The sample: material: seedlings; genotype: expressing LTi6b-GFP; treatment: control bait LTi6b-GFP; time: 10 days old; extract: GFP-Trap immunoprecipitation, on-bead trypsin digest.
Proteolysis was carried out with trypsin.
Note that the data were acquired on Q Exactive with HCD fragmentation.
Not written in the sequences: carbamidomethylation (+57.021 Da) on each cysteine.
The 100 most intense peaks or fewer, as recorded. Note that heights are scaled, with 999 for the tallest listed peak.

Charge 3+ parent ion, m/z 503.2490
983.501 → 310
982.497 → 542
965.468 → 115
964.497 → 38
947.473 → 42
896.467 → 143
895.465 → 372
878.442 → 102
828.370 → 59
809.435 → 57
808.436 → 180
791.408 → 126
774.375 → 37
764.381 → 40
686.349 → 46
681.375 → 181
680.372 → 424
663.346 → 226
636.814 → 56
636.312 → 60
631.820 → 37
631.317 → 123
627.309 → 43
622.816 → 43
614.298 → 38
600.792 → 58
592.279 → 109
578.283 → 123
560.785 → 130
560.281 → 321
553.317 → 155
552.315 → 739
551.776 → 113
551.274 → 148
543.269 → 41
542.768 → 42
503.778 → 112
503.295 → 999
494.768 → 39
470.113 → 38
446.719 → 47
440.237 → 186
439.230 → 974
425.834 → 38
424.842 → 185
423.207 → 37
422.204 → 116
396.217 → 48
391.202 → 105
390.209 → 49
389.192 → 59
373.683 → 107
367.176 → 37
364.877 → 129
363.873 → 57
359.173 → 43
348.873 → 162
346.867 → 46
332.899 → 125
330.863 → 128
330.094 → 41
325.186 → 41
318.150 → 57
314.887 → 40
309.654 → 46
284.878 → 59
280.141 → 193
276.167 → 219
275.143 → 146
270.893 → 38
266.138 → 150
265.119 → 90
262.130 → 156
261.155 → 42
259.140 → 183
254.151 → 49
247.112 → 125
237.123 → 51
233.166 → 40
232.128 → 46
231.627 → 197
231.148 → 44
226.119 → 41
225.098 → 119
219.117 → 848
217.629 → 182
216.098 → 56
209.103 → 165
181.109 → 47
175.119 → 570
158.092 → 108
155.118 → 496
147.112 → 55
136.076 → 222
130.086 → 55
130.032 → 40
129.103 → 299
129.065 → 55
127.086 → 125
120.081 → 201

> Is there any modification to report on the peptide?
Yes. Present: oxidation on M1.

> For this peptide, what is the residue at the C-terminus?
The residue is arginine (R).

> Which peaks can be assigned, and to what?
mz,ion
175.119,y1 +R
276.167,y2 +T
439.230,y3 +Y
552.315,y4 +I
680.372,y5 +Q
808.436,y6 +Q
895.465,y7 +S
982.497,y8 +S
560.281,y9^2+ +H
631.317,y11^2+ +AA
247.112,b2 +M(ox)V
318.150,b3 +A
828.370,b8
158.092,y1-17
259.140,y2-17
422.204,y3-17
663.346,y5-17
791.408,y6-17
878.442,y7-17
964.497,y8-18
965.468,y8-17
551.274,y9-18^2+
254.151,b3-64
325.186,b4-64
636.312,b7-64
219.117,a2
181.109,internal AH-28
209.103,internal AH
216.098,internal SQ
225.098,internal HS
237.123,internal YT-28
265.119,internal YT
280.141,internal AAH
367.176,internal AAHS
136.076,imm(Y)
423.207,y3-17 iso1
440.237,y3 iso1
551.776,y9-18^2+ iso1
553.317,y4 iso1
560.785,y9^2+ iso1
631.820,y11^2+ iso1
681.375,y5 iso1
809.435,y6 iso1
896.467,y7 iso1
983.501,y8 iso1

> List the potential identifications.
M(ox)VAAHSSQQIYTR [high]

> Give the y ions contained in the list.
y1, y2, y3, y4, y5, y6, y7, y8, y9 and y11.

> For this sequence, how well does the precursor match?
A theoretical m/z of 503.2489 puts the error at +0.2 ppm.

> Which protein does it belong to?
Small ribosomal subunit protein eS25w (RPS25E, Q9T029), residues 92 to 104 (other genes whose proteins hold it: 2).

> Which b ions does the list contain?
b2, b3 and b8.